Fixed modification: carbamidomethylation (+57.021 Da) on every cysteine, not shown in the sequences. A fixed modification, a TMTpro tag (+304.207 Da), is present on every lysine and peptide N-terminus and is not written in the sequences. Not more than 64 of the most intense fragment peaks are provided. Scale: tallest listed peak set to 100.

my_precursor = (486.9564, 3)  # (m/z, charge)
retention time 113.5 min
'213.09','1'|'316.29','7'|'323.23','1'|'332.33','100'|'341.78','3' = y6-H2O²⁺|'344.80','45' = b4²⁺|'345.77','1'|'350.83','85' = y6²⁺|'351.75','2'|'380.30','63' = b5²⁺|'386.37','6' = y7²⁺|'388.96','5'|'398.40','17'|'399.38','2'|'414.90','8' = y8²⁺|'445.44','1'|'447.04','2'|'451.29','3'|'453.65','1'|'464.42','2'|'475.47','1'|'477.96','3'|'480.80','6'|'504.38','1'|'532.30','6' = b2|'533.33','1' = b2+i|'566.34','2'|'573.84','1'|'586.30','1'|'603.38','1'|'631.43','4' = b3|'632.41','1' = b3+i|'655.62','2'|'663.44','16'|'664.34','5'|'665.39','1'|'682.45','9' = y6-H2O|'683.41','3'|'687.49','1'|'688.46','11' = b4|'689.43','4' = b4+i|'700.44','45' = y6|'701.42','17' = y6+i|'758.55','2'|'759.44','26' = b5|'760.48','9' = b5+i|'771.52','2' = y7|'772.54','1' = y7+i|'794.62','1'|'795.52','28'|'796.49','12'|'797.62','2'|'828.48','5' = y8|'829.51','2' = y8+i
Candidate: LNVGAPDVTLR [near certain, 99%]
Share of listed intensity explained: 60% | Backbone bonds with an ion: 4 of 10 | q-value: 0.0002 | Protein: Neuroblast differentiation-associated protein AHNAK (AHNAK, Q09666) | Taxon: Homo sapiens | Precursor neutral mass: 1457.847 Da | Residues the ladder does not order: L1-N2, P6-R11

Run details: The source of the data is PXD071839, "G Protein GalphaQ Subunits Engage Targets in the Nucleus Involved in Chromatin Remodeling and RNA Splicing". Sample organism: Homo sapiens. Proximity labeling screen to identify signaling partners of the G protein alpha subunit Galphaq in HEK293A cells using TurboID fused to wild-type or constitutively active (Q209L) Galphaq, with a plasma membrane-targeted TurboID-CaaX as a non-specific control, each in triplicate. Biotinylated proteins were captured by streptavidin and quantified by TMT10plex multiplexed LC-MS/MS. Conditions of this sample: strain: HEK293A; material: cells; extract: streptavidin pulldown of biotinylated proteins; multiplexed conditions: Galphaq(Q209L)-TurboID, Galphaq(wild type)-TurboID, TurboID-CaaX control. Enzyme: trypsin. MS2 spectra: CID, acquired on Orbitrap Fusion. Fragments were measured at unit resolution, so match them within 0.5 m/z.